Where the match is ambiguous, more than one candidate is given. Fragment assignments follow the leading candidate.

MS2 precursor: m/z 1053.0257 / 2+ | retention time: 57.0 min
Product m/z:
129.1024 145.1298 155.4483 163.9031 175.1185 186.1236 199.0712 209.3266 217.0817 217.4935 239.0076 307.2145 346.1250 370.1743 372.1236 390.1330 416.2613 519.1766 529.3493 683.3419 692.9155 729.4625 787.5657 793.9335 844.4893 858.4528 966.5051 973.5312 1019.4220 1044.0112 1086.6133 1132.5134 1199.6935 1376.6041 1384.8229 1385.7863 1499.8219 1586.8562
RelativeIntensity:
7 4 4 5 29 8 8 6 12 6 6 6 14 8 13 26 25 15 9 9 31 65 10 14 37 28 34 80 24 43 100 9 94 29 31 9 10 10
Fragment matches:
y1 175.1185
y3 416.2613
y4 529.3493
y6 729.4625
y7 844.4893
y8 973.5312
y9 1086.6133
y10 1199.6935
y12 1384.8229
y12^2+ 692.9155
y13 1499.8219
y14 1586.8562
y14^2+ 793.9335
y15^2+ 858.4528
y17^2+ 966.5051
b3 390.1330
b4 519.1766
b9 1019.4220
b10 1132.5134
b12 1376.6041
b3-H2O 372.1236
parent-H2O^2+ 1044.0112
int GK 186.1236
int SE-H2O 199.0712
int SE 217.0817
int SEE 346.1250
Putative peptide: [Acetyl]-MSEESDGKLIEDSLIQLR (confidence 99%)
Intensity explained: 91% | Source protein: Protein IFIT1 homolog B (IFIT1B, Q5T764) | Protein positions: 1-18 | Order not fixed by the main ion series: S2-E3, G7-K8, S13-L14, Q16-L17

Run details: organism=Homo sapiens. Proteins were digested with trypsin. Fragmentation method: HCD.